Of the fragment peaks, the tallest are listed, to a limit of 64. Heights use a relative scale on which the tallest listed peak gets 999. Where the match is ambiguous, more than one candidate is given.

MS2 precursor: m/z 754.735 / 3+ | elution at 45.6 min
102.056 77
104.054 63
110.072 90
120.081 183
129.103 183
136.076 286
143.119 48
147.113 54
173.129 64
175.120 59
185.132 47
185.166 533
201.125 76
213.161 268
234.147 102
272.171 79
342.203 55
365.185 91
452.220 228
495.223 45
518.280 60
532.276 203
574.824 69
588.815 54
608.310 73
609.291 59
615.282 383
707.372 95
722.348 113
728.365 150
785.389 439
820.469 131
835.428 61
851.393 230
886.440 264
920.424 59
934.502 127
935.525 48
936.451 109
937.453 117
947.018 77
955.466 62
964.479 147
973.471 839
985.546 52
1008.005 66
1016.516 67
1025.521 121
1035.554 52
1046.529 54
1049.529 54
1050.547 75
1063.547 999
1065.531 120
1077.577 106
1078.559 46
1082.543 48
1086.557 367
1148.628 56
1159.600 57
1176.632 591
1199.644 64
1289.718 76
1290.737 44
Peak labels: 102.056 = imm E | 104.054 = imm M | 110.072 = imm H | 129.103 = y1-H2O | 136.076 = imm Y | 147.113 = y1 | 173.129 = internal-IS-CO | 185.166 = a2 | 201.125 = internal-IS | 213.161 = b2 | 234.147 = y2 | 342.203 = b3 | 365.185 = y3 | 452.220 = y4 | 495.223 = internal-ELDH | 532.276 = b9(2+) | 588.815 = b10(2+) | 615.282 = y5 | 707.372 = b6 | 728.365 = y6 | 785.389 = y7 | 820.469 = b7 | 886.440 = y8 | 934.502 = b8 | 955.466 = y9-H2O | 973.471 = y9 | 1016.516 = y18-H2O(2+) | 1025.521 = y18(2+) | 1035.554 = a9 | 1046.529 = b9-NH3 | 1049.529 = b19-H2O(2+) | 1063.547 = b9 | 1086.557 = y10 | 1159.600 = b10-NH3 | 1176.632 = b10 | 1199.644 = y11 | 1289.718 = b11
Best match: VIELDHINEIISTGIYSMSK
Confidence: 0.99
Modifications: none
Formula: C100H164N24O33S
Matched intensity: 77%
Bond coverage: 16 of 19
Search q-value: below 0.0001
Protein match: Archaeal Lon protease (lon, Q6LY07)
Residues: 459-478
Neutral mass: 2261.183 Da

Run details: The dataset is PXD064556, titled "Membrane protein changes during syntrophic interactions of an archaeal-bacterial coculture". Species listed for the study: Nitratidesulfovibrio vulgaris str. Hildenborough and Methanococcus maripaludis S2. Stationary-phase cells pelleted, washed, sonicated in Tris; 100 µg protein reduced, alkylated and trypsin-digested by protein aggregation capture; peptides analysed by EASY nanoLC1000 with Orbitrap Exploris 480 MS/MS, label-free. Sample conditions: material: whole cells; medium: CCMA medium, anaerobic, 37 °C; time: stationary phase. For digestion, trypsin was used. Tandem mass spectra were obtained on Orbitrap Exploris 480 by means of HCD fragmentation.